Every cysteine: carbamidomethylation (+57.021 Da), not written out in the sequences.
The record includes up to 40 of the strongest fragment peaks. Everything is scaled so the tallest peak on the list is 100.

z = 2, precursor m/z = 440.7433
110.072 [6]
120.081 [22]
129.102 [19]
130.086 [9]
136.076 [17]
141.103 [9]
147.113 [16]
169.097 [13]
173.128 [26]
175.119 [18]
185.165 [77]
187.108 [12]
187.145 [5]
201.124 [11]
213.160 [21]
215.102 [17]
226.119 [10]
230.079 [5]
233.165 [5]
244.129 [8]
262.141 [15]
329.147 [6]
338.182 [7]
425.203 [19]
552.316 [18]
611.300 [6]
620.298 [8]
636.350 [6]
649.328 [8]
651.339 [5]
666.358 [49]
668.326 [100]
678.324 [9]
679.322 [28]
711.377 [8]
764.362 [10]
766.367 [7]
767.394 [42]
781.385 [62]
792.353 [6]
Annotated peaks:
y1 +K 147.113
y2 +D 262.141
y3 +Y 425.203
y5 +SV 611.300
y6 +G 668.326
y7 +V 767.394
b2 +IV 213.160
y1-H2O 129.102
y1-NH3 130.086
y2-H2O 244.129
a2 185.165
int. SV-H2O 169.097
int. SV 187.108
immonium Y 136.076
First choice: IVGSVYDK (confident, 99%)
Precursor error: +2.1 ppm; Cleavages seen: 6 of 7; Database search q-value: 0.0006; Neutral mass: 879.472 Da; Residues whose order the peaks leave open: S4-V5

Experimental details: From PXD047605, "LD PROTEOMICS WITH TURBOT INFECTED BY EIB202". Derived from Scophthalmus maximus. Turbot were injected intraperitoneally with PBS, live Edwardsiella piscicida EIB202, or inactivated EIB202 to test how immune stimulation changes the liver lipid droplet proteome. Liver lipid droplets were isolated 48 hours after injection and analysed by label-free quantitative proteomics. The sample: material: liver lipid droplets; time: 48 hours post-injection; treatment: PBS injection (control). Proteolytic enzyme: trypsin. Instrument used: Q Exactive HF. Fragmentation used: HCD.